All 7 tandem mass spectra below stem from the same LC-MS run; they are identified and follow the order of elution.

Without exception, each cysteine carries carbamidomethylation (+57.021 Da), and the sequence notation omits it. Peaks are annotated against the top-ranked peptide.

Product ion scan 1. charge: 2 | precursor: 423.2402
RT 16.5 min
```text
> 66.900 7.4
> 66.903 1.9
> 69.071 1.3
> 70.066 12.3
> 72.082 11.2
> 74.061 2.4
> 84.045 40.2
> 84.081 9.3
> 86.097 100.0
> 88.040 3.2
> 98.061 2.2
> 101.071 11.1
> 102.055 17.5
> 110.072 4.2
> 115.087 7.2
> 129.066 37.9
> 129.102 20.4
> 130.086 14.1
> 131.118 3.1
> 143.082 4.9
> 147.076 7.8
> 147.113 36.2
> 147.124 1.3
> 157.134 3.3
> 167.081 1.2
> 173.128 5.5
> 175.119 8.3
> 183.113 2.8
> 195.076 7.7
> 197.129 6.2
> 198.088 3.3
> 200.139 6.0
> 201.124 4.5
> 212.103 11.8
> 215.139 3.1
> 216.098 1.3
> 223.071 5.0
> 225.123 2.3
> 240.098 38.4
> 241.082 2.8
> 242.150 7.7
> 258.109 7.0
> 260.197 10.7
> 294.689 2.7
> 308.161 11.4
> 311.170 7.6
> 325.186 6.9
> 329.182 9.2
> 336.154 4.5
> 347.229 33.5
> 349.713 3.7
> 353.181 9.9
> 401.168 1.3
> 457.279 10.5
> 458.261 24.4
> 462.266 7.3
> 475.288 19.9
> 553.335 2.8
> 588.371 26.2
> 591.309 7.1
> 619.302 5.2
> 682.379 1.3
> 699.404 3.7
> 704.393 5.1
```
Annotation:
  84.045 Imm-E-H2O
  84.081 Imm-K-NH3
  86.097 Imm-L/I
  101.071 Imm-Q
  102.055 a1
  129.102 y1-H2O
  130.086 y1-NH3
  147.113 y1
  173.128 internal SL-CO
  183.113 internal SL-H2O
  198.088 internal QS-H2O
  201.124 internal SL
  216.098 internal QS
  240.098 b2-H2O
  241.082 b2-NH3
  242.150 internal QI
  258.109 b2
  260.197 y2
  294.689 y5++
  311.170 internal IQS-H2O
  329.182 internal IQS
  347.229 y3
  349.713 y6-H2O++
  353.181 b3-H2O
  457.279 y4-H2O
  458.261 y4-NH3
  475.288 y4
  588.371 y5
  699.404 y6-NH3
Candidate peptides:
1) EQIQSLK - almost certain, 99%
Share of listed intensity explained: 69%

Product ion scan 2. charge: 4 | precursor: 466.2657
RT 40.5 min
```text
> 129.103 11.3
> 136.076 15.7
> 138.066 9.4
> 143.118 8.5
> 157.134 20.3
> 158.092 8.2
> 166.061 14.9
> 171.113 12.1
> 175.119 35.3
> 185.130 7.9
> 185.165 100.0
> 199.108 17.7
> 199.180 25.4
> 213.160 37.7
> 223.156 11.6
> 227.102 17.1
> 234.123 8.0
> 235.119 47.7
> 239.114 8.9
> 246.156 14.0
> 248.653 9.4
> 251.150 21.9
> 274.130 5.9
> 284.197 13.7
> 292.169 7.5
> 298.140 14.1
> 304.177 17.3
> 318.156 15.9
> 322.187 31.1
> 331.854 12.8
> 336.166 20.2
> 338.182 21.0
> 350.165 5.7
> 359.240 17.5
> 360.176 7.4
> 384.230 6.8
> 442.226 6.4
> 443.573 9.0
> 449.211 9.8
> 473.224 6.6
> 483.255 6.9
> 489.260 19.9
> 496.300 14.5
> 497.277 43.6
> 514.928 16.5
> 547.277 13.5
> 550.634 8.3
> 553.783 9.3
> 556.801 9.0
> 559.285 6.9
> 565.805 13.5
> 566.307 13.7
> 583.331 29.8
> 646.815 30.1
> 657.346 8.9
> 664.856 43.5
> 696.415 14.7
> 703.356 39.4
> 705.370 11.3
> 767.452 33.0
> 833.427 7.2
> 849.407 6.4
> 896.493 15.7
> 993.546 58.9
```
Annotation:
  143.118 internal VA-CO
  157.134 internal AL-CO
  158.092 y1-NH3
  171.113 internal VA
  175.119 y1
  185.130 internal AL
  185.165 a2
  199.108 internal PT
  213.160 b2
  223.156 internal LH-CO
  227.102 internal PE
  235.119 internal HP
  239.114 internal TH
  246.156 y2
  248.653 y4++
  251.150 internal LH
  284.197 b3
  292.169 y5++
  298.140 internal PEA
  318.156 internal HPT-H2O
  322.187 internal ALH
  331.854 y9+++
  336.166 internal HPT
  338.182 internal LSH
  359.240 y3
  384.230 y7++
  443.573 y12+++
  473.224 internal HPTH
  489.260 y13+++
  496.300 y4
  497.277 y9++
  550.634 y15+++
  556.801 y10-H2O++
  565.805 y10++
  566.307 y5-NH3
  583.331 y5
  664.856 y12++
  696.415 y6
  767.452 y7
  896.493 y8
  993.546 y9
Candidate peptides:
1) LVALHPTHPEALSHLAR - almost certain, 99%
Share of listed intensity explained: 75%

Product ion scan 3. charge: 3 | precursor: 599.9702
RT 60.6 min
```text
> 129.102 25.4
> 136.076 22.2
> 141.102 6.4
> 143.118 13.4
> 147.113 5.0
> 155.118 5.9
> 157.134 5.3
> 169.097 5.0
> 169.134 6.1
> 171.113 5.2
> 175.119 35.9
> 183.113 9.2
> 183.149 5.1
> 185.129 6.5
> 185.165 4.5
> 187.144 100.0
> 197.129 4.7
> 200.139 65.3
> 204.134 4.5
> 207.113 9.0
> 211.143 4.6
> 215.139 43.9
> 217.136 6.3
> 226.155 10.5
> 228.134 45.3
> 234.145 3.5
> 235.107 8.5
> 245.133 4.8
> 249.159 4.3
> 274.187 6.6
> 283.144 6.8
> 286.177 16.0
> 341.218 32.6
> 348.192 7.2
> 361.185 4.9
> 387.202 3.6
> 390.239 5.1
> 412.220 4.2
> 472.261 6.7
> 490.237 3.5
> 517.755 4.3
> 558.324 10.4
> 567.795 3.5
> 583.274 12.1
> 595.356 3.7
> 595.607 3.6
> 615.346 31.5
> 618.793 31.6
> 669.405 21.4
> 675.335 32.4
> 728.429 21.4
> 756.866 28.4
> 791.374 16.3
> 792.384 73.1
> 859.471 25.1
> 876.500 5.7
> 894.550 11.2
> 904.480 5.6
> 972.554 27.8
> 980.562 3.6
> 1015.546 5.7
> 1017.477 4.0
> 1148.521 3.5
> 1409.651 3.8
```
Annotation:
  136.076 Imm-Y
  157.134 internal LA-CO
  175.119 y1
  185.129 internal LA
  187.144 a2
  197.129 b2-H2O
  207.113 internal AY-CO
  215.139 b2
  235.107 internal AY
  286.177 b3
  348.192 internal LAY
  361.185 y3
  517.755 y9++
  583.274 y10++
  615.346 b6-H2O
  618.793 y11++
  675.335 y12++
  756.866 y13++
  791.374 y7
  792.384 y14++
  1017.477 y9-NH3
  1148.521 y10-NH3
Candidate peptides:
1) TLAYLAMSRPGFEADR - almost certain, 99%
Share of listed intensity explained: 52%

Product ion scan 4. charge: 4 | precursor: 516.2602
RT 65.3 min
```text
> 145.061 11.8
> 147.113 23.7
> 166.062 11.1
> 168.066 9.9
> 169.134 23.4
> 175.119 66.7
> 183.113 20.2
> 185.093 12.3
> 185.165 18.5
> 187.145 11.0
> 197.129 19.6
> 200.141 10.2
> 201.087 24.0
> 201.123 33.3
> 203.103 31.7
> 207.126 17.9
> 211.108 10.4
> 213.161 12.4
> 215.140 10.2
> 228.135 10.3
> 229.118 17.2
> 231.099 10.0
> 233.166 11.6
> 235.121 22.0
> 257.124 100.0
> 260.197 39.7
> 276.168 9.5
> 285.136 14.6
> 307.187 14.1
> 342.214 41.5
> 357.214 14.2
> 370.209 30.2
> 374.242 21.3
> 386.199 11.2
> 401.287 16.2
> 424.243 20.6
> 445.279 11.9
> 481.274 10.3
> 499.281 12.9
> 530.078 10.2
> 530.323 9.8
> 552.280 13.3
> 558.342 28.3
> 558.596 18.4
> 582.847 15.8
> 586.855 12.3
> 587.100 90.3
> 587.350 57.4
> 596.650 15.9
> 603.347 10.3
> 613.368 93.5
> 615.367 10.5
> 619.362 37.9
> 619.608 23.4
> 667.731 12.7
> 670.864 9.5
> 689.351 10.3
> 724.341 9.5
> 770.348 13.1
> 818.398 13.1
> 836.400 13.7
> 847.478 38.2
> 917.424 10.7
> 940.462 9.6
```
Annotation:
  145.061 b2
  175.119 y1
  228.135 internal AGV
  307.187 y5++
  401.287 y3
  424.243 y7++
  613.368 y5
  847.478 y7
Candidate peptides:
1) SGMAEVFHEAGVPHPDLIR - highly likely, 90%
Share of listed intensity explained: 19%

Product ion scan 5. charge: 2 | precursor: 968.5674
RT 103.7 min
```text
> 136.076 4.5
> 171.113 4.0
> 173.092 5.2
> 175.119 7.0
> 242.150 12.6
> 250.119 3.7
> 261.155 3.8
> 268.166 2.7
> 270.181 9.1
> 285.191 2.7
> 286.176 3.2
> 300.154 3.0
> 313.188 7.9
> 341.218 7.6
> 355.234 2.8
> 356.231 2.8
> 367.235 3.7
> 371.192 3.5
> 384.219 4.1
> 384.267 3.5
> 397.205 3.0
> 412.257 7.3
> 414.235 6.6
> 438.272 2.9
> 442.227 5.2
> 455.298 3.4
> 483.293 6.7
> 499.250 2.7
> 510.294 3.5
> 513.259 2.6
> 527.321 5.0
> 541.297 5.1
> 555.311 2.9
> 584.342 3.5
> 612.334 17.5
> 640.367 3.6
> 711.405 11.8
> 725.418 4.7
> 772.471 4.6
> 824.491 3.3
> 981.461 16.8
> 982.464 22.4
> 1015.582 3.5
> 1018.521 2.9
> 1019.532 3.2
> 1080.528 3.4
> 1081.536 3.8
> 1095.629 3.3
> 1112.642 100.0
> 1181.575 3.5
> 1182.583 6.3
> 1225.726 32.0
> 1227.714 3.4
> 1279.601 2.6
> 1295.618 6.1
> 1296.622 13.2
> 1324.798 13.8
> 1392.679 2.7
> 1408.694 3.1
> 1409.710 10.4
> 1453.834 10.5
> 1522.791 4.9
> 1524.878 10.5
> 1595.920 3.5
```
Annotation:
  171.113 b2
  175.119 y1
  242.150 internal VAA
  268.166 internal LPG
  270.181 b3
  300.154 internal AEV
  313.188 internal VAAA
  341.218 b4
  355.234 internal LVAA
  367.235 internal VLPG
  371.192 internal AAEV
  412.257 b5
  455.298 a6
  483.293 b6
  541.297 internal PGSVSL
  584.342 a7
  612.334 b7
  711.405 b8
  772.471 y7
  824.491 b9
  1015.582 y10
  1112.642 y11
  1225.726 y12
  1324.798 y13
  1453.834 y14
  1524.878 y15
  1595.920 y16
Candidate peptides:
1) GLVAAAEVLPGSVSLGNLIR - almost certain, 99%
Share of listed intensity explained: 61%
Likely also present: TALQLLNTVPAMSWYAR, charge 2, m/z 968.01; its peaks: b2 173.092, b3 286.176, b4 414.235, b5 527.321, y8 981.461, y9 1080.528, y10 1181.575, y11 1295.618

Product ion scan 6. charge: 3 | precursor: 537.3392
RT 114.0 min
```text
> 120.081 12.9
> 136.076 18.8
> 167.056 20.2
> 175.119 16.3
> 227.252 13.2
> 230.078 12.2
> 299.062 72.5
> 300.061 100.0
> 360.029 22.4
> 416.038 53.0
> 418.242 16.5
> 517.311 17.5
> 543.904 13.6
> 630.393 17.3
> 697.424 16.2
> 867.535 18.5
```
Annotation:
  175.119 y1
  418.242 y4
  517.311 y5
  630.393 y6
  697.424 b7
  867.535 b9
Candidate peptides:
1) KLALAEALGLLVSGVR - highly likely, 90%
Share of listed intensity explained: 23%

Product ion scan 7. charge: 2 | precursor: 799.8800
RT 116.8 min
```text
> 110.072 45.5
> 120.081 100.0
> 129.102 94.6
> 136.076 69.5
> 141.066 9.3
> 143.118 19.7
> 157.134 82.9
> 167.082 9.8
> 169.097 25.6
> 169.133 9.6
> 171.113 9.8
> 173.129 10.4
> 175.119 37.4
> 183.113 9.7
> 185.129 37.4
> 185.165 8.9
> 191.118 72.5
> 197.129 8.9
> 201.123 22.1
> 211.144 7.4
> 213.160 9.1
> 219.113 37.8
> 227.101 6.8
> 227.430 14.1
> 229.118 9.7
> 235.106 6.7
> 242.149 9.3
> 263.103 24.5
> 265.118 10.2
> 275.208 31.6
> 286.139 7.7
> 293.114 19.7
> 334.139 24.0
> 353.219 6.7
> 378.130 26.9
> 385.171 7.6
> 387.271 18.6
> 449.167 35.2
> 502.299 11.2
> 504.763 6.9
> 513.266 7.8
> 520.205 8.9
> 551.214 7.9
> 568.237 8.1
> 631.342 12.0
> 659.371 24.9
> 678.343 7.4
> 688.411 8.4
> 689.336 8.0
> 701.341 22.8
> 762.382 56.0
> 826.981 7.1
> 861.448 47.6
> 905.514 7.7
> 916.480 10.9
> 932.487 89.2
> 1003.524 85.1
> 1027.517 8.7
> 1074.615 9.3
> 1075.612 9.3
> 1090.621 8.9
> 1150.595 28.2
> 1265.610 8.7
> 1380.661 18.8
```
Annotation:
  120.081 Imm-F
  143.118 internal AV-CO
  171.113 internal AV
  175.119 y1
  185.165 internal LV-CO
  191.118 a2
  201.123 internal DL-CO
  213.160 internal LV
  219.113 b2
  229.118 internal DL
  235.106 internal FD-CO
  242.149 internal AAV
  263.103 internal FD
  334.139 b3
  378.130 internal FDD
  387.271 y3
  449.167 b4
  502.299 y4
  631.342 y5
  762.382 y6
  861.448 y7
  932.487 y8
  1003.524 y9
  1150.595 y10
  1265.610 y11
Candidate peptides:
1) AFDDFAAVMEDLVR - almost certain, 99%
Share of listed intensity explained: 53%

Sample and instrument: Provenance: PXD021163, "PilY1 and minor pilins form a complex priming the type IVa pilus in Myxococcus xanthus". Species of origin: Myxococcus xanthus DK 1622. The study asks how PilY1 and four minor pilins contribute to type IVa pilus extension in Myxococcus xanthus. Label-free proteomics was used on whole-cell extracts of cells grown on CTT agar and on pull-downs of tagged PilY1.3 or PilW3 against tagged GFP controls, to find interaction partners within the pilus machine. Experimental condition: strain: DK1622 derivative. Protease: trypsin. Measured on Q Exactive.